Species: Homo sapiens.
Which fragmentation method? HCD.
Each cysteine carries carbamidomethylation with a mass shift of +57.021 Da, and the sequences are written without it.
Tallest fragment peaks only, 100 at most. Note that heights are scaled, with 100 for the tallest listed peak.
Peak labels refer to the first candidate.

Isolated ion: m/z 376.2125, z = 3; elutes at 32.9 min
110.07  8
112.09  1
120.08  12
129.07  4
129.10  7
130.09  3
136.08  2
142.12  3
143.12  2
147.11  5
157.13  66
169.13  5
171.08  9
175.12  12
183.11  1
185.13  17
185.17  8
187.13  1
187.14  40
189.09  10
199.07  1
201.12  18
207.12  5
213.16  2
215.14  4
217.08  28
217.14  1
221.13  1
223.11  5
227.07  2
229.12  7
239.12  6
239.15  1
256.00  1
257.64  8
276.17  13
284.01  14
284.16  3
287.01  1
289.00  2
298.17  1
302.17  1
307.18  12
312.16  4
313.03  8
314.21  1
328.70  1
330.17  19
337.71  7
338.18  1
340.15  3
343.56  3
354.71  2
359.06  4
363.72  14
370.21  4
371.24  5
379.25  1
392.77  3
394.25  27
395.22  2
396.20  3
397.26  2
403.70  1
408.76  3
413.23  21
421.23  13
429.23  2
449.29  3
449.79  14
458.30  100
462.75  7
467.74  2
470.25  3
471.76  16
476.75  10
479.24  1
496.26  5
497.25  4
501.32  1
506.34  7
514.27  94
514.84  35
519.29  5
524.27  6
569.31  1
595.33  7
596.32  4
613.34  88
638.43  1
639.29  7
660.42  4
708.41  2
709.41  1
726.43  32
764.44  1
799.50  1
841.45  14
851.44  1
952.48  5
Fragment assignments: 175.12 (y(1)), 276.17 (y(2)), 413.23 (y(3)), 207.12 (y(3) 2+), 514.27 (y(4)), 257.64 (y(4) 2+), 307.18 (y(5) 2+), 726.43 (y(6)), 363.72 (y(6) 2+), 841.45 (y(7)), 421.23 (y(7) 2+), 471.76 (y(8) 2+), 185.13 (b(2)), 395.22 (y(3)-H2O), 396.20 (y(3)-NH3), 496.26 (y(4)-H2O), 497.25 (y(4)-NH3), 298.17 (y(5)-H2O 2+), 708.41 (y(6)-H2O), 709.41 (y(6)-NH3), 354.71 (y(6)-H2O 2+), 462.75 (y(8)-H2O 2+), 519.29 (y(9)-H2O 2+), 157.13 (a(2)), 370.21 (parent-H2O 3+), 183.11 (VT-H2O internal), 185.17 (IV-CO internal), 187.14 (LT-CO internal), 189.09 (TD-CO internal), 199.07 (TD-H2O internal), 201.12 (VT internal), 213.16 (IV internal), 215.14 (LT internal), 217.08 (TD internal), 229.12 (DI internal), 239.12 (TH internal), 312.16 (LTD-H2O internal), 314.21 (IVT internal), 330.17 (LTD internal), 338.18 (VTH internal), 429.23 (TDIV internal), 110.07 (immonium H), 112.09 (immonium R-NH3)
Interpretation: ALTDIVTHTR, probability 0.99
Mods: none | Mass error: +1.3 ppm | Bonds covered: 8 of 9 | Neutral mass: 1125.616 Da